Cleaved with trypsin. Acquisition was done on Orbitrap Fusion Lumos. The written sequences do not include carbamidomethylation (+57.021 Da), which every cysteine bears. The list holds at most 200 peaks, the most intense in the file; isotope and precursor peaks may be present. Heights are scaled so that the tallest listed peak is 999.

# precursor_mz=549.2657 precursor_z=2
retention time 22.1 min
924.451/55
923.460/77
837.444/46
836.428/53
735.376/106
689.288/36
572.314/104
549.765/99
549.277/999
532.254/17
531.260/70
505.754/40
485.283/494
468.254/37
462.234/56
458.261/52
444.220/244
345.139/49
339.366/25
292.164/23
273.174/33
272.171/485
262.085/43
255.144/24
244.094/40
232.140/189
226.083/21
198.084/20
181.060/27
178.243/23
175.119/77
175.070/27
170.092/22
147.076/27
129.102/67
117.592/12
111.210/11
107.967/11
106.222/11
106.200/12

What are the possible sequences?
SSSTYKPDGR (confidence 0.99)

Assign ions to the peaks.
147.08 → a2
175.07 → b2
175.12 → y1
232.14 → y2
244.09 → b3-H2O
345.14 → b4-H2O
444.22 → y4
462.23 → y8++
505.75 → y9++
572.31 → y5
735.38 → y6
836.43 → y7
923.46 → y8

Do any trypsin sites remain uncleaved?
The peptide contains none.

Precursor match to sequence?
The calculated value is m/z 549.2647, and the resulting error is +1.8 ppm.

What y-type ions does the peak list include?
y1, y2, y4, y5, y6, y7, y8 and y9.